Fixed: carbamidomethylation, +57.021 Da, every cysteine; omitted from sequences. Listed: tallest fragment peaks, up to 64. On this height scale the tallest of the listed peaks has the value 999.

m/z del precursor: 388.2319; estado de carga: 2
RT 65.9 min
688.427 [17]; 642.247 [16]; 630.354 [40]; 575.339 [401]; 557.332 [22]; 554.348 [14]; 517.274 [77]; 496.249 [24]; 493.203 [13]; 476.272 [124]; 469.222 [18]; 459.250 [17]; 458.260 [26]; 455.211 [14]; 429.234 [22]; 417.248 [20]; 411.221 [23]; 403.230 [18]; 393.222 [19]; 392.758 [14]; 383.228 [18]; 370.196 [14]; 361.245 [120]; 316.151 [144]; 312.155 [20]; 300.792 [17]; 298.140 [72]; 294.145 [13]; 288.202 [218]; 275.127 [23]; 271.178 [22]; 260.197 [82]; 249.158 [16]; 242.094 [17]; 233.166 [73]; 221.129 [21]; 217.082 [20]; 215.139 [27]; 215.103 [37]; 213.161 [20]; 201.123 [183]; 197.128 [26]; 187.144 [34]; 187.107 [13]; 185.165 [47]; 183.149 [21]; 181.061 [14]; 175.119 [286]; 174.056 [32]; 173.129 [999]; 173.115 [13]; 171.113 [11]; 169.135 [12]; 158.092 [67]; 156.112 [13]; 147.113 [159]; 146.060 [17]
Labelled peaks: 173.129 [a2] | 575.339 [y5] | 201.123 [b2] | 147.113 [y1] | 316.151 [internal VDT] | 476.272 [y4] | 361.245 [y3] | 260.197 [y2] | 298.140 [internal VDT-H2O] | 185.165 [internal LV-CO] | 215.103 [internal VD] | 187.144 [internal TL-CO] | 215.139 [internal TL] | 197.128 [internal TL-H2O] | 458.260 [y4-H2O] | 429.234 [internal LVDT] | 557.332 [y5-H2O] | 217.082 [internal DT] | 213.161 [internal LV] | 688.427 [y6] | 459.250 [y4-NH3] | 187.107 [internal VD-CO]
Leading candidate: SLVDTLK, 98%
Modified residues: none; Chemical formula: C34H62N8O12; Monoisotopic mass: 774.4487 Da; Mass error: +0.7 ppm; Cleavages seen: 6 of 6; Order not fixed by the main ion series: none

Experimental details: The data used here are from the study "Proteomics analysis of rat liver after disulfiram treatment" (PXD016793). In terms of species, the sample is from Rattus norvegicus. Sample conditions: strain: Sprague-Dawley; material: liver; treatment: none (standard diet alone); dose: 0 mg/kg body weight; medium: standard diet; time: 12 weeks. The protein sample was treated with trypsin for digestion. The fragmentation method was HCD, and the measurements were made on Q Exactive.